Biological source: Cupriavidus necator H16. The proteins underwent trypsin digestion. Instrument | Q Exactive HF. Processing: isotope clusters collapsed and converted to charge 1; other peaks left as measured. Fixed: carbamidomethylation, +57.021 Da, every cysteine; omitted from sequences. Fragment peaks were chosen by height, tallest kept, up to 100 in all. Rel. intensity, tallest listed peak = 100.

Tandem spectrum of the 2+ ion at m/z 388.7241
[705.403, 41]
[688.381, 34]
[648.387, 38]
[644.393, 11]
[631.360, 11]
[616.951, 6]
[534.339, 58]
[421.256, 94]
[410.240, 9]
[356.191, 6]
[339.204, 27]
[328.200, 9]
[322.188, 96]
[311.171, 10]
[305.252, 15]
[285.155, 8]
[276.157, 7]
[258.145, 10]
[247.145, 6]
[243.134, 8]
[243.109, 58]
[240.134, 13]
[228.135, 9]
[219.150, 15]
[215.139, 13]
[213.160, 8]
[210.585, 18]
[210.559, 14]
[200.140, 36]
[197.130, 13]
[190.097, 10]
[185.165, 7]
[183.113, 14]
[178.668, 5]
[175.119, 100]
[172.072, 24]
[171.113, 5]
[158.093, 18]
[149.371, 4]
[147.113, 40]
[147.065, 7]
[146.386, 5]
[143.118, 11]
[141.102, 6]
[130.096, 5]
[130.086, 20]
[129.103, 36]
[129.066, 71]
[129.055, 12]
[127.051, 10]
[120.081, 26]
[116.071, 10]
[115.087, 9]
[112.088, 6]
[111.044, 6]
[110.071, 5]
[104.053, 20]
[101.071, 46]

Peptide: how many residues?
7 residues long.

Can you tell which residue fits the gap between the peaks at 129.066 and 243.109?
It works out to 114.043, which fits asparagine (N) (residue mass 114.043).

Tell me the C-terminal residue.
That is arginine (R).

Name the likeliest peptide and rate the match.
AGNLVFR
Match probability: 99%

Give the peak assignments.
175.12 = y1 +R; 322.19 = y2 +F; 421.26 = y3 +V; 534.34 = y4 +L; 648.39 = y5 +N; 705.40 = y6 +G; 129.07 = b2 +AG; 243.11 = b3 +N; 356.19 = b4 +L; 158.09 = y1-NH3; 631.36 = y5-NH3; 688.38 = y6-NH3; 101.07 = a2; 328.20 = a4; 172.07 = internal-GN; 185.17 = internal-LV-CO; 200.14 = internal-NL-CO; 213.16 = internal-LV; 219.15 = internal-VF-CO; 228.14 = internal-NL; 247.15 = internal-VF; 285.16 = internal-GNL; 112.09 = imm. R-NH3; 120.08 = imm. F

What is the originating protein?
CoA transferase subunit A (H16_A1331, Q0KC00), residues 163 to 169.

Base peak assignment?
mz=175.119; ion=y1; description=the last residue (R), charge 1+